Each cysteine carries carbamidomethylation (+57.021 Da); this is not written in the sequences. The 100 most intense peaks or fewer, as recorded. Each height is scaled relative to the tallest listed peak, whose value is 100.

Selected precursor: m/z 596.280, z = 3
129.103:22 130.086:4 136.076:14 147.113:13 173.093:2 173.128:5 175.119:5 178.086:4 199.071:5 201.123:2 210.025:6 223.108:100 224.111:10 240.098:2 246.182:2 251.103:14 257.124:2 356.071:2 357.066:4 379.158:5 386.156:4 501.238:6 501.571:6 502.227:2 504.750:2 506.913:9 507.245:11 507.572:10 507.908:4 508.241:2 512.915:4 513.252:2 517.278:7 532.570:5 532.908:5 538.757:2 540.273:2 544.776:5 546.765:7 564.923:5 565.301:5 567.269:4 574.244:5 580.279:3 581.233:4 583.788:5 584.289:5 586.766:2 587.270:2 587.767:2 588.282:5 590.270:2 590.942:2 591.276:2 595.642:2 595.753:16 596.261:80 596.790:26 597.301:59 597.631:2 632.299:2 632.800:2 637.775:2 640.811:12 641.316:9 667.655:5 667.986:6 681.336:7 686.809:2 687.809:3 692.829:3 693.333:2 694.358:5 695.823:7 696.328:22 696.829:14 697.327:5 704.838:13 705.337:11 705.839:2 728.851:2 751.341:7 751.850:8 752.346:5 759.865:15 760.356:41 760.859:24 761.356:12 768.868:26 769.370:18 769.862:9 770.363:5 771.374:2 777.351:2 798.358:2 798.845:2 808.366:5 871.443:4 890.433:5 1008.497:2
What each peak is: 147.113 y1 | 246.182 y2 | 871.443 y7 | 1008.497 y8 | 504.750 y8++ | 540.273 y9++ | 583.788 y10++ | 640.811 y11++ | 704.838 y12++ | 768.868 y13++ | 512.915 y13+++ | 567.269 y14+++ | 251.103 b2 | 379.158 b3 | 129.103 y1-H2O | 130.086 y1-NH3 | 632.299 y11-NH3++ | 696.328 y12-NH3++ | 759.865 y13-H2O++ | 760.356 y13-NH3++ | 223.108 a2 | 590.270 p-H2O+++ | 257.124 int QQ | 136.076 Y immonium | 224.111 a2 isotope | 513.252 y13+++ isotope | 584.289 y10++ isotope | 632.800 y11-NH3++ isotope | 641.316 y11++ isotope | 696.829 y12-NH3++ isotope | 697.327 y12-NH3++ 2nd isotope | 705.337 y12++ isotope | 705.839 y12++ 2nd isotope | 760.859 y13-NH3++ isotope | 761.356 y13-NH3++ 2nd isotope | 769.370 y13++ isotope
Likeliest peptide: SYQQNSAHTNHCIVK
Probability: 99%
Calculated monoisotopic mass: 1785.8217 Da | Intensity explained: 50% | Backbone bonds with an ion: 10 of 14 | Taxon: Homo sapiens | Neutral mass: 1785.818 Da | Order not fixed by the main ion series: T9-I13

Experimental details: Organism(s): Homo sapiens. The sample: material: glioblastoma cell line cells. Fragmentation used: HCD.